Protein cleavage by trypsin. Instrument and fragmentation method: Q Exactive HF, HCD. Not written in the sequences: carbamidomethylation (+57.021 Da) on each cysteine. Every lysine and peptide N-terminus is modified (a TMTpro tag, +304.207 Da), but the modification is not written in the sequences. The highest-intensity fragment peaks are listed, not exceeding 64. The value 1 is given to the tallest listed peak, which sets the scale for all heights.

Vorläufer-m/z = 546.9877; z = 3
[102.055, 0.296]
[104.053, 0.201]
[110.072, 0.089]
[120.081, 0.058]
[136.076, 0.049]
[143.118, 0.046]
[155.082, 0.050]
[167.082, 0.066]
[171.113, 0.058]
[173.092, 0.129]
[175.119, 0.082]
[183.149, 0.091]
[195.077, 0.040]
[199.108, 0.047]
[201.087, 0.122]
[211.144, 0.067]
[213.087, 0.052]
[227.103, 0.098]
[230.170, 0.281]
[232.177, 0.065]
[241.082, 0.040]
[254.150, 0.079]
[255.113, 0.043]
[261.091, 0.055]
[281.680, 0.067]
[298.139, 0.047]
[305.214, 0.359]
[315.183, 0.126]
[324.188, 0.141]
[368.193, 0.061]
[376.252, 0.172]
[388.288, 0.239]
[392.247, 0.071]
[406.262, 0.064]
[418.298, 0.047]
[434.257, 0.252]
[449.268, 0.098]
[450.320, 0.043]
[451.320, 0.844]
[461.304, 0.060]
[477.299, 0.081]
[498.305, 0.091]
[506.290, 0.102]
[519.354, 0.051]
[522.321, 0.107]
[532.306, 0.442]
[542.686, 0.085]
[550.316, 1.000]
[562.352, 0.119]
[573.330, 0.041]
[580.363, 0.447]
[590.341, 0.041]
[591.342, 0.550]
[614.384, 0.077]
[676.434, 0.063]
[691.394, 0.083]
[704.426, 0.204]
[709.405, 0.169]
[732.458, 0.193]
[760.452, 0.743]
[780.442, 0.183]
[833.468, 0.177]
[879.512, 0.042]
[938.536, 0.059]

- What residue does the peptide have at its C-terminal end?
  It is lysine (K).

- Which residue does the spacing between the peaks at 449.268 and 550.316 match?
  The two peaks differ by 101.048; this matches threonine (T), residue mass 101.048.

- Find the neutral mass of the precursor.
  Evaluating 3 × (m/z − 1.00728) gives 1637.941 Da.

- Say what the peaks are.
  550.316 b3; 451.320 y1; 760.452 b5; 580.363 y2; 532.306 b3-18; 305.214 whole tag; 102.055 immonium E; 732.458 a5; 780.442 y4; 709.405 y3; 173.092 internal AE-28; 201.087 internal AE; 562.352 y2-18; 522.321 a3; 449.268 b2; 183.149 internal PL-28; 691.394 y3-18; 392.247 b1; 211.144 internal PL; 281.680 y2-18(2+); 171.113 internal VA; 199.108 internal TP; 143.118 internal VA-28; 879.512 y5

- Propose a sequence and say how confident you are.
  SGTPLVAEEK (prob. 99%)

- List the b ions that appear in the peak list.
  b1, b2, b3 and b5.

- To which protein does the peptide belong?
  Glycine--tRNA ligase, mitochondrial 1 (At1g29880, O23627), residues 473 to 482 (other genes whose proteins hold it: 3).

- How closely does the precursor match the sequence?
  Referenced to the computed m/z of 546.9901, the error is -4.4 ppm.